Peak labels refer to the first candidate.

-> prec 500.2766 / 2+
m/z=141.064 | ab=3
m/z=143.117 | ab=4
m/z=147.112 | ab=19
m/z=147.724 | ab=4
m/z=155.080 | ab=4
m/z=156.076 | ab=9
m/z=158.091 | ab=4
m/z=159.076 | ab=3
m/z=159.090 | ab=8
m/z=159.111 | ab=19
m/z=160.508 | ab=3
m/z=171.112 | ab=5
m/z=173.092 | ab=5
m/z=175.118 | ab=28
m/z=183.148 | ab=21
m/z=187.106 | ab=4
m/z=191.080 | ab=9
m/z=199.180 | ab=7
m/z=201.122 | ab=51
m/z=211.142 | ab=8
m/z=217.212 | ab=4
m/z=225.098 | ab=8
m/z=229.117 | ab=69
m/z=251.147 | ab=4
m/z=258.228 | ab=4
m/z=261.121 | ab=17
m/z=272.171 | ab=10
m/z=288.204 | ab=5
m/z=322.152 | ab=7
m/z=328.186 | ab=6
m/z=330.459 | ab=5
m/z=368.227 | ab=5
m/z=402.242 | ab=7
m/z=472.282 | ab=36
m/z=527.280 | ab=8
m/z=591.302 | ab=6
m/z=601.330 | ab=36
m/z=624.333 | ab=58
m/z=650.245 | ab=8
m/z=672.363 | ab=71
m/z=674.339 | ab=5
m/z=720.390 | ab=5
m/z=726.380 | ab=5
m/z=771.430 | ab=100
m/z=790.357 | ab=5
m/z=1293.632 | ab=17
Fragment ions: 175.12 is y1 | 288.20 is y2 | 472.28 is y4 | 601.33 is y5 | 672.36 is y6 | 771.43 is y7 | 229.12 is b2 | 328.19 is b3 | 158.09 is y1-NH3 | 368.23 is y3-NH3 | 201.12 is a2 | 143.12 is internal-VA-CO | 171.11 is internal-VA | 183.15 is internal-PL-CO | 211.14 is internal-PL
Plausible peptides:
  VEVAESPLR 99%
Mods: none
Chemical formula: C43H74N12O15
Error: -1.0 ppm
Share of listed intensity explained: 61%
Source protein: Nuclear pore complex protein Nup88 (NUP88, Q99567)
Protein positions: 512-520
Peptide ends: one end was not made by the enzyme

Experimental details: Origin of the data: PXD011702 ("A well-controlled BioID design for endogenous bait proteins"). Sample from Homo sapiens. Cleaved with trypsin. Instrument for these spectra: Q Exactive. These are deconvoluted peaks, so an ion of higher charge, the precursor included, can appear at its 1+ m/z.